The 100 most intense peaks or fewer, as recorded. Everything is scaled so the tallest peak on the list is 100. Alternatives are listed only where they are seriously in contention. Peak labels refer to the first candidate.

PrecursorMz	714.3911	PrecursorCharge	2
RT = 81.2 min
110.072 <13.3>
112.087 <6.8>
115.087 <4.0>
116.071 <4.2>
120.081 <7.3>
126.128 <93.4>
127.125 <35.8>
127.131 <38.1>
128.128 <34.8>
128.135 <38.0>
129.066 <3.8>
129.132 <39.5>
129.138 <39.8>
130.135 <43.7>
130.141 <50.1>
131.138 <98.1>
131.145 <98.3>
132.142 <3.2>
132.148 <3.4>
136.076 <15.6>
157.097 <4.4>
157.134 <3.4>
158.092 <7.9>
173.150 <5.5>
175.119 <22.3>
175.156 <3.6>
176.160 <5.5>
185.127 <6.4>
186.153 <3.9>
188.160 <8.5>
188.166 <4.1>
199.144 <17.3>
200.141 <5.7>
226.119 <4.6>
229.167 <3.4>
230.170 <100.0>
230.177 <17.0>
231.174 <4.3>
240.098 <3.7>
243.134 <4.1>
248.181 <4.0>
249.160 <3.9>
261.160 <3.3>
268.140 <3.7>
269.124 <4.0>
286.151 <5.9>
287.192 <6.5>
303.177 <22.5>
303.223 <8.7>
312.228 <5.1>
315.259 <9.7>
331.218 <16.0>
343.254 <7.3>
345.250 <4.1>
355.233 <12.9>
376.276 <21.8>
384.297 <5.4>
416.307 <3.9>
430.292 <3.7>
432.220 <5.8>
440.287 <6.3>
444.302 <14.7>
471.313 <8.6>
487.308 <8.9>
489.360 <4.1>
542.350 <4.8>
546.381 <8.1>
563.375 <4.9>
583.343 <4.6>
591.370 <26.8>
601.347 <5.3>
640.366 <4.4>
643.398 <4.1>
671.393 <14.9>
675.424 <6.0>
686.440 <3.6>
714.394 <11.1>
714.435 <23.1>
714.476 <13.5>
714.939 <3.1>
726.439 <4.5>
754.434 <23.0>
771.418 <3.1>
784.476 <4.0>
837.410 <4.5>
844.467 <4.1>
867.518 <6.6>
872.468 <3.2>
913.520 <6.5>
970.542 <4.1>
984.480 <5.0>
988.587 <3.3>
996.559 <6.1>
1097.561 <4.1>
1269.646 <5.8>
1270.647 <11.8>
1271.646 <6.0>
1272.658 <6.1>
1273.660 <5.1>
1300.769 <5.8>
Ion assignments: 175.119 (y1), 303.177 (y2), 432.220 (y3), 837.410 (y6), 984.480 (y7), 1097.561 (y8), 331.218 (b1), 444.302 (b2), 591.370 (b3), 754.434 (b4), 867.518 (b5), 996.559 (b6), 158.092 (y1-NH3), 286.151 (y2-NH3), 303.223 (a1), 416.307 (a2), 563.375 (a3), 726.439 (a4), 714.394 (parent++), 112.087 (immonium R-NH3), 120.081 (immonium F), 136.076 (immonium Y), 230.170 (cleaved tag), 126.128 (reporter ion), 127.125 (reporter ion), 127.131 (reporter ion), 128.128 (reporter ion), 128.135 (reporter ion), 129.132 (reporter ion), 129.138 (reporter ion), 130.135 (reporter ion), 130.141 (reporter ion), 131.138 (reporter ion), 131.145 (reporter ion), 132.142 (reporter ion M+1), 132.148 (reporter ion M+1), 231.174 (cleaved tag M+1)
Call: [TMT6plex]-TLFYLEEQR (prob. 99%)
Modified residues: a TMT 6/10/11-plex tag on the N-terminus; Chemical formula: C63[13C]4H103N14[15N]O19; Precursor mass error: +1.2 ppm; Backbone bonds with an ion: 8 of 8; Protein match: Unconventional myosin-Ia (MYO1A, Q9UBC5); Residues: 685-693

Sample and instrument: The sample is from Homo sapiens. Recorded for this sample: run type: fraction series; material: cells; fraction: 4. The proteins had been digested by trypsin. Spectra were acquired by HCD fragmentation; the instrument was Q Exactive HF.